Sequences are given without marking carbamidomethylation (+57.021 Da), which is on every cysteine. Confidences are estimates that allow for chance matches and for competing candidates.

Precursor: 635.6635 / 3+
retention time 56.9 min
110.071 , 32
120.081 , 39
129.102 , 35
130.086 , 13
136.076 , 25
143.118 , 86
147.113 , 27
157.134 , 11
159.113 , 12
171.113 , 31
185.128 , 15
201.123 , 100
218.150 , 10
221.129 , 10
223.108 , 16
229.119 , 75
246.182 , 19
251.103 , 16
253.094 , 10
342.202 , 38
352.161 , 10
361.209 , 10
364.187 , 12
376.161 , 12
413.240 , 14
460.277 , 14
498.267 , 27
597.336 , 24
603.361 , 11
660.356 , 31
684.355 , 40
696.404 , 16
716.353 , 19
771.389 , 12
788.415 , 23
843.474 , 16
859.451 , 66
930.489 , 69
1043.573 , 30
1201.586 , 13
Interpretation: AVVSVTFDNEFVVHDVK [0.99]
Error: +0.4 ppm
Bonds covered: 9 of 16
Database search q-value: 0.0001
Protein match: Putative septation protein SpoVG (spoVG, A0A857DDQ2)
Residues: 19-35
Protein's organism: Dehalobacter restrictus
Neutral mass: 1903.969 Da
Identified fragments: imm H at 110.071 | imm F at 120.081 | y(1)-18 at 129.102 | y(1)-17 at 130.086 | a(2) at 143.118 | y(1) at 147.113 | b(2) at 171.113 | y(2) at 246.182 | int VHD at 352.161 | y(3) at 361.209 | y(7)-18^2+ at 413.240 | y(4) at 498.267 | y(5) at 597.336 | y(6) at 696.404 | y(12)-18^2+ at 716.353 | y(7) at 843.474 | y(10) at 1201.586
Probably co-isolated: DILAAQAEIEAK [z=2] - y(2) at 218.150 | b(2) at 229.119 | b(3) at 342.202 | y(4) at 460.277 | y(6) at 660.356 | y(7) at 788.415 | y(8) at 859.451 | y(9) at 930.489 | y(10) at 1043.573

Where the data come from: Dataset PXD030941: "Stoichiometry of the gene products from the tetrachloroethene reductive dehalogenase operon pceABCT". The sample analysed here came from Dehalobacter restrictus. Enzyme: trypsin. MS2 spectra: HCD, acquired on Orbitrap Exploris 480.